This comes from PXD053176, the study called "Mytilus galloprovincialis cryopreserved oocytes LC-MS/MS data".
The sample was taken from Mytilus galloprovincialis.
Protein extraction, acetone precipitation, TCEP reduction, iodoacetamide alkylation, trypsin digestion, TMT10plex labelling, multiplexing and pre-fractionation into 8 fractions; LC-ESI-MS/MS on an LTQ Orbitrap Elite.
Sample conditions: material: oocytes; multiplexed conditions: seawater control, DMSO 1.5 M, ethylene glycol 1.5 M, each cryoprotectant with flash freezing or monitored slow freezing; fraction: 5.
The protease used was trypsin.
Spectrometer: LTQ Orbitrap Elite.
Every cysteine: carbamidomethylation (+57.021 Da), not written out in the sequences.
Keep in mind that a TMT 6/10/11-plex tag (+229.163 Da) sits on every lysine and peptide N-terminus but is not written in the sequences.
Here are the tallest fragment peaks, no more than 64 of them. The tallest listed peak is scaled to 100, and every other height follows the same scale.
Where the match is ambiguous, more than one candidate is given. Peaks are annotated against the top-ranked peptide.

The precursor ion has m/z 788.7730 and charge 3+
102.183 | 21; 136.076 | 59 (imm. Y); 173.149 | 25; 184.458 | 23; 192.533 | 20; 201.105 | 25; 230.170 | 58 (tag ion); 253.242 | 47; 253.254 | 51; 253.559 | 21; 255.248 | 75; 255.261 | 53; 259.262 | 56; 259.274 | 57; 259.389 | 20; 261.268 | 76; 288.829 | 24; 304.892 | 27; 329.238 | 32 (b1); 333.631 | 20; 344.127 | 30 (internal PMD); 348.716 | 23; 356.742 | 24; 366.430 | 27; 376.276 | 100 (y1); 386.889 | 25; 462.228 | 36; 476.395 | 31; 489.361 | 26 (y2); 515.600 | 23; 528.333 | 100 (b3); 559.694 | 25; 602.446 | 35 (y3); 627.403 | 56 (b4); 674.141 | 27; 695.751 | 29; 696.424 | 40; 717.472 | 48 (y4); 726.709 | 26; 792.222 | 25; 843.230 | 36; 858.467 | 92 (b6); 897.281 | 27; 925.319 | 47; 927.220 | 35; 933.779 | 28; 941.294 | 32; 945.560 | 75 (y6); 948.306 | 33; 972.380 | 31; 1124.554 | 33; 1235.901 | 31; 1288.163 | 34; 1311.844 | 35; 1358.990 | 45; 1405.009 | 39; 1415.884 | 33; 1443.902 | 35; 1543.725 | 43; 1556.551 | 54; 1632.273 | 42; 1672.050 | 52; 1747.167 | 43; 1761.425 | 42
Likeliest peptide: VAQVCAYELGVPMDLIK [99%]
Monoisotopic mass: 2363.2999 Da | Intensity explained: 28% | Bonds covered: 9 of 16 | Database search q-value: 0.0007 | Residues the ladder does not order: A2-Q3, C5-A6, Y7-V11, P12-M13